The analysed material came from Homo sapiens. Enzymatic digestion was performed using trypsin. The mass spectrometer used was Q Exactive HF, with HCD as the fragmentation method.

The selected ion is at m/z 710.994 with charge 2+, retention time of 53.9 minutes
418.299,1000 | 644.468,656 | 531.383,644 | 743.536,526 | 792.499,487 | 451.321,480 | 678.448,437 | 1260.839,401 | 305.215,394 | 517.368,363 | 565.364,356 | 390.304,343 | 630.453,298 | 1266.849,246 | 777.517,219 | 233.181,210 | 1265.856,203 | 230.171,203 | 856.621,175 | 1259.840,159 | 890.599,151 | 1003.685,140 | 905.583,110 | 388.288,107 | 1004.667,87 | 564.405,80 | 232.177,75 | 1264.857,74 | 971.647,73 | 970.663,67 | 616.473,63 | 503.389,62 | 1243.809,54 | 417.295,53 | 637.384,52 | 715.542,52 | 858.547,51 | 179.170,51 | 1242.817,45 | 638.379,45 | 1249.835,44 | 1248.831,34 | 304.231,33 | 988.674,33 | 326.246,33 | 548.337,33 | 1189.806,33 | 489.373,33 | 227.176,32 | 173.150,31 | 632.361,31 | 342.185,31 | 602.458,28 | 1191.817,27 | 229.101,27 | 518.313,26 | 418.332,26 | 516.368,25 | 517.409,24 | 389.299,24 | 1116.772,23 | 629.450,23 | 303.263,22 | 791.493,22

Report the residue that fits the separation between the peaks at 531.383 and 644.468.
It works out to 113.085, which fits leucine or isoleucine (L/I) (residue mass 113.084).

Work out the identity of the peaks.
451.321 -> y1; 565.364 -> y2; 678.448 -> y3; 777.517 -> y4; 890.599 -> y5; 1003.685 -> y6; 418.299 -> b1; 531.383 -> b2; 644.468 -> b3; 743.536 -> b4; 856.621 -> b5; 970.663 -> b6; 548.337 -> y2-17; 390.304 -> a1; 503.389 -> a2; 616.473 -> a3; 715.542 -> a4; 227.176 -> internal LL; 326.246 -> internal LLV; 305.215 -> whole tag

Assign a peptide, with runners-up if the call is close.
  [TMTpro]-LLLVLNK[TMTpro]	0.99
Likely interfering peptide: [TMTpro]-LVLPMIK[TMTpro], 2+, precursor 711.47. Ions: 517.368 -> b2; 564.405 -> y2; 630.453 -> b3; 792.499 -> y4; 858.547 -> b5; 905.583 -> y5